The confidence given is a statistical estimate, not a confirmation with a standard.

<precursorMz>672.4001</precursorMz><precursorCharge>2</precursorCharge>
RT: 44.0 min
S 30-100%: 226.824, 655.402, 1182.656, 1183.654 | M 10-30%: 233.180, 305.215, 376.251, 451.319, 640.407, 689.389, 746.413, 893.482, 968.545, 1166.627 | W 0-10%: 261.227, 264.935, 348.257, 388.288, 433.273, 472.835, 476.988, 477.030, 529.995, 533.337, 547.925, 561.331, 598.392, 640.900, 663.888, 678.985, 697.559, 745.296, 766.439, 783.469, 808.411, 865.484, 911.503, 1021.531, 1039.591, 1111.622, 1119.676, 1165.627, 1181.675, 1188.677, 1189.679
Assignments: {"451.319": "y1+ +K(+304.21)", "598.392": "y2+ +F", "655.402": "y3+ +G", "783.469": "y4+ +Q", "968.545": "y6+ +GQ", "376.251": "b1+ +(+304.21)-A", "433.273": "b2+ +G", "561.331": "b3+ +Q", "689.389": "b4+ +Q", "746.413": "b5+ +G", "893.482": "b6+ +F", "766.439": "y4-NH3+", "348.257": "a1+", "533.337": "a3+", "865.484": "a6+", "663.888": "prec-NH3++", "305.215": "cleaved tag"}
Match: (+304.21)-AGQQGFK(+304.21)
Certainty: very high
Mods: a TMTpro tag on the N-terminus and a TMTpro tag on K7
Elemental formula: C48[13C]14H100N12[15N]4O16
Precursor error: +0.2 ppm
Intensity explained: 34%
Cleavages seen: 6 of 6
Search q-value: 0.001
Measured neutral mass: 1342.786 Da

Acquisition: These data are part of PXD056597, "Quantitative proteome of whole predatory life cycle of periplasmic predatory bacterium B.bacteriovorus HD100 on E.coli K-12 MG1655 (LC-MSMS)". Sample from Bdellovibrio bacteriovorus HD100. Experimental condition: strain: HD100 and K-12 MG1655; material: cell pellet; genotype: wild type; medium: Ca/HEPES buffer. Protein digestion was performed with trypsin. Analysis was carried out on Orbitrap Fusion Lumos.